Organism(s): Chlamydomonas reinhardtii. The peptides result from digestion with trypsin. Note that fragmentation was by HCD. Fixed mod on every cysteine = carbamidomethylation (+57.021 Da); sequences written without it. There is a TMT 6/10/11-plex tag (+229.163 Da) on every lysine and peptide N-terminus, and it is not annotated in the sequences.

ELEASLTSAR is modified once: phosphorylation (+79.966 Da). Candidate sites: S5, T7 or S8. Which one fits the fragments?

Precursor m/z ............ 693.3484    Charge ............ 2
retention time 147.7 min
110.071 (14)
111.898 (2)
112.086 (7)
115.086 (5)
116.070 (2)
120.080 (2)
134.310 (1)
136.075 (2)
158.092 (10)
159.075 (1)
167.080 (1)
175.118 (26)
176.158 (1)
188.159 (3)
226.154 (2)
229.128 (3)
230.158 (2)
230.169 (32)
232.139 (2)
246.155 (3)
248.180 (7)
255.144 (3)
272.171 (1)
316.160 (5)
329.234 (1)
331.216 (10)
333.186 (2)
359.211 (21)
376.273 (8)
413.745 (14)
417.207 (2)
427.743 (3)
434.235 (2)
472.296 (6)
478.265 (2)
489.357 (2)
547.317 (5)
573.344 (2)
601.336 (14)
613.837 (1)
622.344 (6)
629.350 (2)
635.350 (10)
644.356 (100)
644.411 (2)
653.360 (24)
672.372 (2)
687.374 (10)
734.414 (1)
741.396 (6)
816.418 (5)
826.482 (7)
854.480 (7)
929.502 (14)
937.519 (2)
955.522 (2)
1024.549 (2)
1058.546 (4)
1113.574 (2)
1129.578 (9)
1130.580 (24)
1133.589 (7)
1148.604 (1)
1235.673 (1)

Ion(s) y4 at 434.235 and y5 at 547.317: match for S5, no match for T7. Placement on S5 fits y3 at 333.186, y4 at 434.235 and y5 at 547.317; placement on S8 does not. S5 is the modified position, so the peptide reads ELEAS[Phospho]LTSAR.

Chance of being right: 99%
Annotation:
644.356  prec-H3PO4(2+)
230.169  tag ion
175.118  y1
359.211  b1
601.336  b3
929.502  y9-H3PO4
687.374  y7-H3PO4
331.216  a1
158.092  y1-NH3
112.086  immonium R-NH3
854.480  b6-H3PO4
472.296  b2
741.396  b5-H3PO4
816.418  y8-H3PO4
316.160  y3-NH3
547.317  y5
246.155  y2
229.128  y2-NH3
333.186  y3
434.235  y4
955.522  b7-H3PO4
672.372  b4
417.207  y4-NH3
573.344  a3
159.075  SA internal